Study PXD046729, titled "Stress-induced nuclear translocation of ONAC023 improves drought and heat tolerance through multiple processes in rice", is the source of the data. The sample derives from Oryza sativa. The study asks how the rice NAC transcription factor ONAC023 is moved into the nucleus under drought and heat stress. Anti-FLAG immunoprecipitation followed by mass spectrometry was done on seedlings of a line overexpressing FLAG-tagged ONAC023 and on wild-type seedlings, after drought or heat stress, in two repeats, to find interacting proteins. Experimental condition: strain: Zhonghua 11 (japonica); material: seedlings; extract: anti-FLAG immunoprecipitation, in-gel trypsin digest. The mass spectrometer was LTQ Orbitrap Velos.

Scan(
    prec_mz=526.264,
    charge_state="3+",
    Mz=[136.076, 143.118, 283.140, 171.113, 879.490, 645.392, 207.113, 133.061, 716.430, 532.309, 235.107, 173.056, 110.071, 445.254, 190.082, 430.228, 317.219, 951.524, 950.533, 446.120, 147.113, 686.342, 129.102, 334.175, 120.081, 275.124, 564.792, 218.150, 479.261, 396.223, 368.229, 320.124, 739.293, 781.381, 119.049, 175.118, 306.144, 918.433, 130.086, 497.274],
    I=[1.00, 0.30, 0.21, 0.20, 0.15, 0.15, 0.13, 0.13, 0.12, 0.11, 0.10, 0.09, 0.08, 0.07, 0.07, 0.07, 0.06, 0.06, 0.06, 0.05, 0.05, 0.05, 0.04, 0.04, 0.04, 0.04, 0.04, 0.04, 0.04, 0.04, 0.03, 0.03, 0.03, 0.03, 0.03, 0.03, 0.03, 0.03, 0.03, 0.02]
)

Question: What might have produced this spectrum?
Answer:
1) YNRIY[Phospho]AAITNAVK [highly likely, 85%]
2) Y[Phospho]NRIYAAITNAVK [less likely, 5%]

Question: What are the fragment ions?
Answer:
- imm Y, 136.08
- y6, 645.39
- y7, 716.43
- y5, 532.31
- y3, 317.22
- y1, 147.11
- y1-H2O, 129.10
- y1-NH3, 130.09

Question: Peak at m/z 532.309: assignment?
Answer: The ion at m/z 532.309 is y5, corresponding to the last 5 residues (TNAVK), charge 1+.